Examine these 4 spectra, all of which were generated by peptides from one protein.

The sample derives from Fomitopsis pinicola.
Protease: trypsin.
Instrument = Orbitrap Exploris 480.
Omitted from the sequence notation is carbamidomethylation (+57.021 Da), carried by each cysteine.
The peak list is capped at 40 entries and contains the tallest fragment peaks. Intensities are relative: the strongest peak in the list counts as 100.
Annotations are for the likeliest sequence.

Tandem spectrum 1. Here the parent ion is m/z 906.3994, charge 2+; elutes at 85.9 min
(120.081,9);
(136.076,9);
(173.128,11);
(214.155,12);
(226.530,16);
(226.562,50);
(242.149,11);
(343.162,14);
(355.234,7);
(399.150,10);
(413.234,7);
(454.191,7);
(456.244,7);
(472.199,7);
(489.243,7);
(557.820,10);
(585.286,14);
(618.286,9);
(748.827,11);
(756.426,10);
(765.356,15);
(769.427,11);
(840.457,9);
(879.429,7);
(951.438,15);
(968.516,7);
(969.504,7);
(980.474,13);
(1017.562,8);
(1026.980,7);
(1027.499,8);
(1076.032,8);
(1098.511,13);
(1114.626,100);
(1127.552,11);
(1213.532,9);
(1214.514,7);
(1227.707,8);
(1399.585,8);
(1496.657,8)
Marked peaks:
- 120.081: F immonium
- 173.128: a2
- 399.150: int. DPGE
- 489.243: y5
- 618.286: y6
- 748.827: y13 2+
- 765.356: y7
- 951.438: y8
- 1098.511: y9
- 1213.532: y10
- 1399.585: y12
- 1496.657: y13
Best hit: SLDPGEDFWFEGAEGR
Match confidence: 0.99
Probable second peptide in the scan: GDLGIEIPPSQVFLAQK, 2+, precursor 906.50. Ions: b4 343.162, b5 456.244, b6 585.286, y10 1114.626, y11 1227.707

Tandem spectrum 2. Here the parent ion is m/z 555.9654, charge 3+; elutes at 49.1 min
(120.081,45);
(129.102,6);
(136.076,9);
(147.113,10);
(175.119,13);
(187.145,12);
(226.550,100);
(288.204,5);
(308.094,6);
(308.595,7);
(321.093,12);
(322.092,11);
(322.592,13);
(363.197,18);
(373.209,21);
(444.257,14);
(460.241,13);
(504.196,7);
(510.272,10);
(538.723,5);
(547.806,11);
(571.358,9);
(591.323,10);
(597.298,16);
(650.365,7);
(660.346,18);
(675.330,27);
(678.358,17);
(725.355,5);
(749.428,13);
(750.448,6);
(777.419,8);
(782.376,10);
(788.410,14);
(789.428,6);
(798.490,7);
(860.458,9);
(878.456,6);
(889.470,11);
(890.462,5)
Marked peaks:
- 120.081: F immonium
- 129.102: y1-H2O
- 147.113: y1
- 373.209: y3
- 444.257: b4
- 460.241: y4
- 591.323: b5
- 650.365: a6
- 660.346: b6-H2O
- 675.330: y6
- 678.358: b6
- 749.428: a7
- 777.419: b7
- 788.410: y7
- 860.458: b8-H2O
- 889.470: y8
Best hit: RSSLFSVTLSQSPEK
Match confidence: 0.99

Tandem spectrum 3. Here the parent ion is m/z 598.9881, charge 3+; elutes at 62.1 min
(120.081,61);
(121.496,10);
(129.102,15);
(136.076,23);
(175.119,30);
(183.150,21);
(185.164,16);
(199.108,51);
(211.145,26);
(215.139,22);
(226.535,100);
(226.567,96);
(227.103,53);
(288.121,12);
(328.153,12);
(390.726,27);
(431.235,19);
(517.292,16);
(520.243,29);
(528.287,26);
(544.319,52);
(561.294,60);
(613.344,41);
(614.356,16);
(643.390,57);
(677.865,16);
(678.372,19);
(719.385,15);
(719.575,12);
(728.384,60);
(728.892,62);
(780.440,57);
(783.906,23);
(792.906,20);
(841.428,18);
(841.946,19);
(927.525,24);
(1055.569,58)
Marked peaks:
- 120.081: F immonium
- 175.119: y1
- 183.150: a2
- 199.108: int. PE-CO
- 211.145: b2
- 227.103: int. PE
- 288.121: int. TEG
- 390.726: y6 2+
- 431.235: y3
- 528.287: y9 2+
- 544.319: y4
- 561.294: y15 3+
- 613.344: y11 2+
- 643.390: y5
- 677.865: y12 2+
- 678.372: y12 2+ isotope
- 719.385: y13-H2O 2+
- 728.384: y13 2+
- 728.892: y13 2+ isotope
- 780.440: y6
- 783.906: y14-H2O 2+
- 792.906: y14 2+
- 841.428: y15 2+
- 927.525: y7
- 1055.569: y9
Best hit: LPETEGIGAFHVLQQR
Match confidence: 0.99

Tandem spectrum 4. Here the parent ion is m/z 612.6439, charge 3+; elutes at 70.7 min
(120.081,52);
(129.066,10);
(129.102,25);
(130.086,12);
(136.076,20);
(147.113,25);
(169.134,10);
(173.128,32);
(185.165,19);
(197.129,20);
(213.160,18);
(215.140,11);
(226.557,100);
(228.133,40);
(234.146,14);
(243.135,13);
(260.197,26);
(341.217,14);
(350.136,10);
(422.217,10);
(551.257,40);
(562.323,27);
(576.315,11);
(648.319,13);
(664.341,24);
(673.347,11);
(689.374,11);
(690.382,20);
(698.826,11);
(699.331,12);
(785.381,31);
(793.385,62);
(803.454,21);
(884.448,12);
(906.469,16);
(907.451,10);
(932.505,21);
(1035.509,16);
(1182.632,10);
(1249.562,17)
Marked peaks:
- 120.081: F immonium
- 129.066: b2
- 129.102: y1-H2O
- 130.086: y1-NH3
- 136.076: Y immonium
- 147.113: y1
- 228.133: b3
- 260.197: y2
- 341.217: b4
- 350.136: int. FSD
- 648.319: y6
- 698.826: y12 2+
- 699.331: y12 2+ isotope
- 785.381: y7
- 884.448: y8
- 1249.562: y11
Best hit: AGVLVFSDYVHTDGDLK
Match confidence: 0.99

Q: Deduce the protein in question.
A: Dipeptidyl-peptidase V (FOMPIDRAFT_96641, S8EPY5, Fomitopsis schrenkii).

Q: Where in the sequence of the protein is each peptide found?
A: AGVLVFSDYVHTDGDLK (146-162), RSSLFSVTLSQSPEK (197-211), SLDPGEDFWFEGAEGR (455-470), LPETEGIGAFHVLQQR (668-683).

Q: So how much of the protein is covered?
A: The peptides cover 64 of the 723 residues, i.e. 9%.